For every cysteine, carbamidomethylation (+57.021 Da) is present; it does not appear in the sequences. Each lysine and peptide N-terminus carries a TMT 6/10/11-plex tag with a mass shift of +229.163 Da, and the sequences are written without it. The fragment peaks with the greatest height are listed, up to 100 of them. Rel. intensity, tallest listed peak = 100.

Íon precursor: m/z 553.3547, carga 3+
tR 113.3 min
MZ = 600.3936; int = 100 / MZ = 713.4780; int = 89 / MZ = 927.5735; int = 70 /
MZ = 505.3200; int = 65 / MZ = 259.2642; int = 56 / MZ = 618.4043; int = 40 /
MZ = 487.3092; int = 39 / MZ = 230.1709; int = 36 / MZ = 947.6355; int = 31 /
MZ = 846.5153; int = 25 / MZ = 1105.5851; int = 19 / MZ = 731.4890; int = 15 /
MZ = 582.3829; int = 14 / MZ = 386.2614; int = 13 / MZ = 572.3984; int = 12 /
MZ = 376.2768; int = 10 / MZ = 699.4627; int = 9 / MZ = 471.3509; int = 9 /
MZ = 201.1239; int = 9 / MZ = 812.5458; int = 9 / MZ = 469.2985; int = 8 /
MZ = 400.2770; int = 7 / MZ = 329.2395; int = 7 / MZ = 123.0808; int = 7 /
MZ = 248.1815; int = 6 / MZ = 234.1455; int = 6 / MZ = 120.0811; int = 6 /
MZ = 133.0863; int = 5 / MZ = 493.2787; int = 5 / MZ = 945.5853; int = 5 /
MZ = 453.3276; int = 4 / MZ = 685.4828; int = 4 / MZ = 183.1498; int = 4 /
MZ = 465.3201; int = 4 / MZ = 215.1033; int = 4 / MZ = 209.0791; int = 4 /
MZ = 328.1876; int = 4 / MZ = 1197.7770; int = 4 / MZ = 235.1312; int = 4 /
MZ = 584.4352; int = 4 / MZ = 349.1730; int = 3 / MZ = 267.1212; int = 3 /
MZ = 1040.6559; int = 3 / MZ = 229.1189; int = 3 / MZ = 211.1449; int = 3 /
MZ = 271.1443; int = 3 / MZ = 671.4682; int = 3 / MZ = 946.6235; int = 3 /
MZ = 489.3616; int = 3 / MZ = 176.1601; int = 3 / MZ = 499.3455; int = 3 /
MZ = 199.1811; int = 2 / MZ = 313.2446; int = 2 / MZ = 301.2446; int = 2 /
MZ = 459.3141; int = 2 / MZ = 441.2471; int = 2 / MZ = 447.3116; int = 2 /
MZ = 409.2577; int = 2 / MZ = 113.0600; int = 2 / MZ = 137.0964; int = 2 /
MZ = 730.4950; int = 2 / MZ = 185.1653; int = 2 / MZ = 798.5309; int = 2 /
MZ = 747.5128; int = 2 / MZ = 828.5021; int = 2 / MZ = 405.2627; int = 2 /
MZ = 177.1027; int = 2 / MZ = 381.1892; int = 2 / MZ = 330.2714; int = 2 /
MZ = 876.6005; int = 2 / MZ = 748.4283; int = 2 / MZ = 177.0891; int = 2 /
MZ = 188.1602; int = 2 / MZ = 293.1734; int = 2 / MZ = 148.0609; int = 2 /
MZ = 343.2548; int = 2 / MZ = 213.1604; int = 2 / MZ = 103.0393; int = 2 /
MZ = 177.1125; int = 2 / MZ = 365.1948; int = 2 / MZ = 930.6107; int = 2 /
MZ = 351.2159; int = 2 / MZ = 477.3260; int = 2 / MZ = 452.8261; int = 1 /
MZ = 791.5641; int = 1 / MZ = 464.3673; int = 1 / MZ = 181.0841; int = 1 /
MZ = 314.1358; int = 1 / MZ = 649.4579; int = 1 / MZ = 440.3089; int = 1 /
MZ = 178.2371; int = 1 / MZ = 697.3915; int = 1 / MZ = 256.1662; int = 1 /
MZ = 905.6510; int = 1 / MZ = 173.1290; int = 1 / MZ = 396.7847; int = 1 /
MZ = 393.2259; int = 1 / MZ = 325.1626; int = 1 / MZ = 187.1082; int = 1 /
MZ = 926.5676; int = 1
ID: VASLLVDLLKE [99%]
PTMs: only the fixed ones | Elemental formula: C71[13C]8H138N14[15N]2O21 | Monoisotopic mass: 1657.0432 Da | Precursor mass error: -0.5 ppm | Matched intensity: 68% | Bonds covered: 10 of 10 | Source protein: Gluconeogenesis factor (mgfK, O06974) | Neutral mass: 1657.042 Da | Residues whose order the peaks leave open: none
What each peak is:
y_1: 148.0609
y_2: 505.3200
y_3: 618.4043
y_4: 731.4890
y_5: 846.5153
y_6: 945.5853
b_1: 329.2395
b_2: 400.2770
b_3: 487.3092
b_4: 600.3936
b_5: 713.4780
b_6: 812.5458
b_7: 927.5735
b_8: 1040.6559
y_5-H2O: 828.5021
b_3-H2O: 469.2985
b_4-H2O: 582.3829
a_1: 301.2446
a_3: 459.3141
a_4: 572.3984
a_5: 685.4828
int(SL-CO): 173.1290
int(LV-CO): 185.1653
int(VD-CO): 187.1082
int(SL): 201.1239
int(LV): 213.1604
int(VD): 215.1033
int(DL): 229.1189
int(LVD): 328.1876
int(LK): 471.3509
int(LLK): 584.4352
int(DLLK): 699.4627
cleaved tag: 230.1709

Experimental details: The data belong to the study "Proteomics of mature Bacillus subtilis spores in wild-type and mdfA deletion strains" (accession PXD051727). The analysed material came from Bacillus subtilis PY79. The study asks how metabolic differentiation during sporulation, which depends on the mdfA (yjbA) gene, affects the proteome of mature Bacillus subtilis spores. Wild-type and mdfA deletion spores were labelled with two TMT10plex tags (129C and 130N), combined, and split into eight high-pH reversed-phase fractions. Sample details: strain: PY79; material: mature spores; extract: high pH reversed-phase peptide fraction; fraction: 6. Proteolysis: trypsin. Instrument = Orbitrap Fusion.